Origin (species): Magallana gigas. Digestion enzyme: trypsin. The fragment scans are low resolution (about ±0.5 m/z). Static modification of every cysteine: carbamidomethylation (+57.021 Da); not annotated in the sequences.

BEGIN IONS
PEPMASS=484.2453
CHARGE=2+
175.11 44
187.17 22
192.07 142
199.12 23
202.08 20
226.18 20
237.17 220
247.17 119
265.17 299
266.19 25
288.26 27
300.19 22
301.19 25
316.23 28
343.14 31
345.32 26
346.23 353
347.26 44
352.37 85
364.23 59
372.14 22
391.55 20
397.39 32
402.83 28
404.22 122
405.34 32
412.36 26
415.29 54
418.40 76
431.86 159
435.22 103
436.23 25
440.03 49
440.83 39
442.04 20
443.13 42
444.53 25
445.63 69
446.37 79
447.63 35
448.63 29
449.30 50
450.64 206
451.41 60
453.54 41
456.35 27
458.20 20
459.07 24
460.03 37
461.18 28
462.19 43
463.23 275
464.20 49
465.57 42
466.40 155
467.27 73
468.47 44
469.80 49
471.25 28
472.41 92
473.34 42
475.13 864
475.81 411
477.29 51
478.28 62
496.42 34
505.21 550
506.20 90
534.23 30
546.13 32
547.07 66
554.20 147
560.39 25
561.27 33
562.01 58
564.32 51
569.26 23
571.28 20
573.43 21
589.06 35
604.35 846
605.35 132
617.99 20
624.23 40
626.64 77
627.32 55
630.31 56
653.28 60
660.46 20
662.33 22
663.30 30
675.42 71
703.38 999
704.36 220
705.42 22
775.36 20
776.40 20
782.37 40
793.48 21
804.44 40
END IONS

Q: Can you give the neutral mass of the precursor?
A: M = (m/z − 1.00728) × 2 = 966.476 Da.

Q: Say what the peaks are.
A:
703.38  y6
475.13  p-H2O^2
604.35  y5
505.21  y4
346.23  b3-H2O
265.17  b2
463.23  b4
237.17  a2
704.36  y6+i
605.35  y5+i
404.22  y3
247.17  b2-H2O
506.20  y4+i
352.37  y6^2
364.23  b3
564.32  b5
464.20  b4+i
175.11  y1
804.44  y7
405.34  y3+i
793.48  b7
775.36  b7-H2O

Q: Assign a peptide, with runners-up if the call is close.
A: YTVVTNDR - very strong

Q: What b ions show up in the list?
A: b2, b3, b4, b5 and b7.

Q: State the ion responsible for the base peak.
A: The signal at m/z 703.38 corresponds to y6, namely the last 6 residues (VVTNDR), charge 1+.

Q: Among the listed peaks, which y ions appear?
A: y1, y3, y4, y5, y6 and y7.